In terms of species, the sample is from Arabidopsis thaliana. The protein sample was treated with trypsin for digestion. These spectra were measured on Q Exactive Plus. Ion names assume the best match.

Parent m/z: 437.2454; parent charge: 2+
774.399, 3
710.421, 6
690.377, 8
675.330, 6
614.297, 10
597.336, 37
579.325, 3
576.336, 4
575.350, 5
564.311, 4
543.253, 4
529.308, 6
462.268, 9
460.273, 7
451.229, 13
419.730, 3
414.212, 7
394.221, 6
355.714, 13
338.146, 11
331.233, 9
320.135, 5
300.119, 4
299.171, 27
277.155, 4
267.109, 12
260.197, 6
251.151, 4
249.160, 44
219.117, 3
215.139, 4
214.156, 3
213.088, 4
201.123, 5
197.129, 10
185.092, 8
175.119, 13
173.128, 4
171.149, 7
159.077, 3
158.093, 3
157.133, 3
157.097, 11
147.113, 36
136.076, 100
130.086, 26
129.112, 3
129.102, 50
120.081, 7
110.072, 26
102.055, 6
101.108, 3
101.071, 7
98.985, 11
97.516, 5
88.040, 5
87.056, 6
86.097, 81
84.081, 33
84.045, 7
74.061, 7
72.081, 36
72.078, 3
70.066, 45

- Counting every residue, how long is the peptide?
  Peptide length = 7 residues.

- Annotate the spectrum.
  147.113,y1
260.197,y2
331.233,y3
460.273,y4
597.336,y5
299.171,y5(2+)
710.421,y6
355.714,y6(2+)
277.155,b2
414.212,b3
543.253,b4
614.297,b5
129.102,y1-18
130.086,y1-17
579.325,y5-18
249.160,a2
251.151,int. LH
267.109,int. HE
320.135,int. HEA-18
338.146,int. HEA
451.229,int. LHEA
84.045,immonium E-18
84.081,immonium K-17
86.097,immonium L/I
101.108,immonium K
102.055,immonium E
110.072,immonium H
136.076,immonium Y

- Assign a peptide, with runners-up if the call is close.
  * YLHEALK, firm, 99%

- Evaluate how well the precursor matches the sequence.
  The calculated m/z equals 437.2451; accordingly, the error equals +0.7 ppm.

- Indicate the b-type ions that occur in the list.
  b2, b3, b4 and b5.

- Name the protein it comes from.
  Protein REDUCED CHLOROPLAST COVERAGE 2 (REC2, F4JKH6), residues 1040 to 1046; the same sequence is also encoded elsewhere (other genes: 8).

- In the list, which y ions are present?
  y1, y2, y3, y4, y5 and y6.